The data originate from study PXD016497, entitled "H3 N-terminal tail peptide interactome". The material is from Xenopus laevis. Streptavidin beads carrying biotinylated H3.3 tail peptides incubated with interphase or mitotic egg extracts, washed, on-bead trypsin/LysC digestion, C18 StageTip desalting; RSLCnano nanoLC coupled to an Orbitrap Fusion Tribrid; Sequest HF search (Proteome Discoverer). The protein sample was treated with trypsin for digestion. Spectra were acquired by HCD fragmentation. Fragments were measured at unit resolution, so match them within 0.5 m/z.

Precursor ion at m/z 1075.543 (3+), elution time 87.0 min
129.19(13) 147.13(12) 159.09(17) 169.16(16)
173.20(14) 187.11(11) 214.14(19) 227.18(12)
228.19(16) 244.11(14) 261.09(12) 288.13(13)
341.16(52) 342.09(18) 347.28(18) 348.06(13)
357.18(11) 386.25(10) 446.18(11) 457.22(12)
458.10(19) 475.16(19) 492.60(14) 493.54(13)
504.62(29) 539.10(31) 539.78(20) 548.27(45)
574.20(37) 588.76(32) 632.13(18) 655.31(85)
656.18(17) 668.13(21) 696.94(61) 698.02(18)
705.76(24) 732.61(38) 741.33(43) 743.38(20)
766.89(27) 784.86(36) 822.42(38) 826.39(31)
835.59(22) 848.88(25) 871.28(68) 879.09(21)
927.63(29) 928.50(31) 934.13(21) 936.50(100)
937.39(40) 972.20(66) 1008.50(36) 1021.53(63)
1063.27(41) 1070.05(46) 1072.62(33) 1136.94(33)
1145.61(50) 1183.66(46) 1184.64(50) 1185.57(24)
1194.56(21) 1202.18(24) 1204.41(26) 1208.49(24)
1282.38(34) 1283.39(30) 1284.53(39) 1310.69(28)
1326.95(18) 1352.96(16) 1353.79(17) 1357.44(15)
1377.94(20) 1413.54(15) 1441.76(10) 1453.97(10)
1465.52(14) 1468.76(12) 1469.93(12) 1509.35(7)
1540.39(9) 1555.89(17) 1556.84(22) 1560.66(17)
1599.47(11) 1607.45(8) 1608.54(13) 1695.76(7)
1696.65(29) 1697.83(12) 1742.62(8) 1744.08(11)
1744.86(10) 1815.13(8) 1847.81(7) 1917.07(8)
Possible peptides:
#1 SRQELEQHSVDTASTSDAVTFITFVQSLK (prob. 99%)
Modified residues: none
Elemental formula: C139H222N38O50
Theoretical neutral mass: 3223.5997 Da
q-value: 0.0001
Precursor neutral mass: 3223.607 Da
Residues whose order the peaks leave open: S1-R2, Q3-E6, Q7-H8, T20-F21, T23-F24, S27-L28
Assigned peaks: y1 (147.13), y3 (347.28), y4 (475.16), y5 (574.20), y7 (822.42), y10 (1183.66), y11 (1282.38), y12 (1353.79), y13 (1468.76), y14 (1555.89), y17 (1815.13), b2 (244.11), b6 (743.38), b8 (1008.50), b8^2+ (504.62), b9^2+ (548.27), b10 (1194.56), b11^2+ (655.31), b12^2+ (705.76), b13^2+ (741.33), b14^2+ (784.86), b16^2+ (879.09), b17^2+ (936.50), b18^2+ (972.20), b19^2+ (1021.53), b21^2+ (1145.61), b22^2+ (1202.18), y4-18 (457.22), y4-17 (458.10), b15-18^2+ (826.39), b15^2+ or b23^3+ (835.59), b7 or y24^3+ (871.28), y11 isotope (1283.39), y13 isotope (1469.93)